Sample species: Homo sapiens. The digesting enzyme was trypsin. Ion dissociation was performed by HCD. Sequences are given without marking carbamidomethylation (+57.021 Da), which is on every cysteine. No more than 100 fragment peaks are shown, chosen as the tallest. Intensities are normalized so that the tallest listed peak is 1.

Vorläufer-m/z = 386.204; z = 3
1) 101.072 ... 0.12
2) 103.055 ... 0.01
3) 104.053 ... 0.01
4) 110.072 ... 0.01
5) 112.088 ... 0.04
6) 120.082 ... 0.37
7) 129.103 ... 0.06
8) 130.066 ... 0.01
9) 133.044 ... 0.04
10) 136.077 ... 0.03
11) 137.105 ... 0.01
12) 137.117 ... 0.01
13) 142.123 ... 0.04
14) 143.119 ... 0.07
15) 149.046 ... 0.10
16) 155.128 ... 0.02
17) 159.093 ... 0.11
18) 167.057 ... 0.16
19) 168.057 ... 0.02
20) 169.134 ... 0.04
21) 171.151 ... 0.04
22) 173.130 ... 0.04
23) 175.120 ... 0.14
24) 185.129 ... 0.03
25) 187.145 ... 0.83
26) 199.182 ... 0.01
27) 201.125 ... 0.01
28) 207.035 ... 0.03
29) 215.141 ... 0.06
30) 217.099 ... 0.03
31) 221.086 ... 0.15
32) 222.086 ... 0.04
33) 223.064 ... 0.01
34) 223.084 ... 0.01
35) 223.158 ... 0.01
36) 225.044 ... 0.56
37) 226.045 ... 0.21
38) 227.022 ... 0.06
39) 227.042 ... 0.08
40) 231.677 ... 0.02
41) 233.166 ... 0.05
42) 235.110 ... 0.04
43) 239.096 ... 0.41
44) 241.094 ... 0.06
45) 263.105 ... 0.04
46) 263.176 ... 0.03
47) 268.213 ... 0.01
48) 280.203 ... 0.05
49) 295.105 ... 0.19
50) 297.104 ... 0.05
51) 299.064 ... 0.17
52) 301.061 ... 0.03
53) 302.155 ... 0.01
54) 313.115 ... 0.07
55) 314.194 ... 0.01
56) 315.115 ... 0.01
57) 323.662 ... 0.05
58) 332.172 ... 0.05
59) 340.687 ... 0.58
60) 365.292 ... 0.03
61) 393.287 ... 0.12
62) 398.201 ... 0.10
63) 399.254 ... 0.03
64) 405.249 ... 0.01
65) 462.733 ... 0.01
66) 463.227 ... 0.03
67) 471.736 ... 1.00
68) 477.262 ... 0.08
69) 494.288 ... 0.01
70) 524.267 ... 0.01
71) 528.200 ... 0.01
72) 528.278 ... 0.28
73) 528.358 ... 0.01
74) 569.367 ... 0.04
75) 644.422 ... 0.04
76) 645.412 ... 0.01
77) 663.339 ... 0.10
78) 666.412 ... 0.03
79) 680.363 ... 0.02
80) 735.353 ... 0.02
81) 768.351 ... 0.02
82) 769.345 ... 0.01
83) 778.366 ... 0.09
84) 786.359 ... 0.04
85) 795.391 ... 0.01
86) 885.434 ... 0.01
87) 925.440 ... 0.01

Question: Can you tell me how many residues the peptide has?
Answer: Residue count: 8.

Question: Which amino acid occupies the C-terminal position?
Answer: That is arginine (R).

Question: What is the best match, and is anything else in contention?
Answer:
1) TLFDWYRR (0.99)

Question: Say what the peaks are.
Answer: 112.088 is R-NH3 immonium | 120.082 is F immonium | 136.077 is Y immonium | 159.093 is W immonium | 175.120 is y1 | 187.145 is a2 | 215.141 is b2 | 235.110 is int(FD-CO) | 263.105 is int(FD) | 314.194 is y2-NH3 | 332.172 is y4-NH3++ | 340.687 is y4++ | 398.201 is y5++ | 462.733 is y6-H2O++ | 463.227 is y6-NH3++ | 471.736 is y6++ | 477.262 is y3-NH3 | 494.288 is y3 | 528.278 is y7++ | 663.339 is y4-NH3 | 680.363 is y4 | 778.366 is y5-NH3 | 795.391 is y5 | 925.440 is y6-NH3

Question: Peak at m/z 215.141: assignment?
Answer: The annotation at m/z 215.141 is b2, which stands for the first 2 residues (TL), charge 1+.

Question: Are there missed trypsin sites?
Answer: Number missed: 1, directly after R7.

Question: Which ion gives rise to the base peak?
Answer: The peak at m/z 471.736 is assigned to y6++, which represents the last 6 residues (FDWYRR), charge 2+.

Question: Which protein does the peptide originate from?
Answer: Protein furry homolog-like (FRYL, O94915), residues 77 to 84.